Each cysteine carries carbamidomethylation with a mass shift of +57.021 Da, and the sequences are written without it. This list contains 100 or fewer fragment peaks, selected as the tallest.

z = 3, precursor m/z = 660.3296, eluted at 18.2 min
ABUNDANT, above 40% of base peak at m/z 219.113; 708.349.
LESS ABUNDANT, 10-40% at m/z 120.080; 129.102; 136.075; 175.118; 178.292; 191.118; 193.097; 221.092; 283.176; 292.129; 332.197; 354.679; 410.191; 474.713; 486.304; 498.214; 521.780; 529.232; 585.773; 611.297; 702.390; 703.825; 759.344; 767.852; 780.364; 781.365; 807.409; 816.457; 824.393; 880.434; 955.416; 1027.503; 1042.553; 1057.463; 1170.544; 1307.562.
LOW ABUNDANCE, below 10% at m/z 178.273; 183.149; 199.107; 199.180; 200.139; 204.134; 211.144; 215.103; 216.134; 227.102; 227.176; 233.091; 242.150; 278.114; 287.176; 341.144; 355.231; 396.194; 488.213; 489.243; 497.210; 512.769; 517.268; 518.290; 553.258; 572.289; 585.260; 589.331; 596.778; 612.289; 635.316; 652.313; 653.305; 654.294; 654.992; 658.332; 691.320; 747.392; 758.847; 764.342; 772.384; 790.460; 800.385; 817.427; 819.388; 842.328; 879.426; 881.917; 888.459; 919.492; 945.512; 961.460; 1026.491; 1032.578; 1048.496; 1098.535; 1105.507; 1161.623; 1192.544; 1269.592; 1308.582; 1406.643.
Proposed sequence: FALLQVDSGSGSDSEPGKGK
Match probability: 0.99
Modifications: none
Precursor mass error: +1.3 ppm
Matched intensity: 33%
Backbone bonds with an ion: 11 of 19
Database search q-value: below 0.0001
Identified fragments:
mz,ion
120.080,immonium F
129.102,y1-H2O+
191.118,a2+
204.134,y2+
219.113,b2+
283.176,PGK internal
332.197,b3+
355.231,LLQ internal
486.304,y5+
553.258,y12++
596.778,y13++
654.294,y14++
703.825,y15++
758.847,y16-H2O++
759.344,y16-NH3++
767.852,y16++
800.385,y8-NH3+
824.393,y17++
879.426,b18-H2O++
961.460,y10+
1048.496,y11+
1105.507,y12+
1192.544,y13+
1307.562,y14+
1406.643,y15+
Probably mixed in: SKPFHDSEELVPLCYR/3 at m/z 659.66, with y1+ 175.118, b2+ 216.134, y3+ 498.214, y4+ 611.297, y5+ 708.349, b9+ 1057.463, b10+ 1170.544

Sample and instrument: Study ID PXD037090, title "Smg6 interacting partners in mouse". Sample source (organism): Mus musculus. Sample conditions: material: chromatoid body from testis; genotype: Smg6 germ-cell conditional knockout (Ngn3-Cre); extract: DDX4 immunoprecipitation (chromatoid body isolation). The digesting enzyme was trypsin. For these measurements the instrument was LTQ Orbitrap Elite and fragmentation was done by HCD.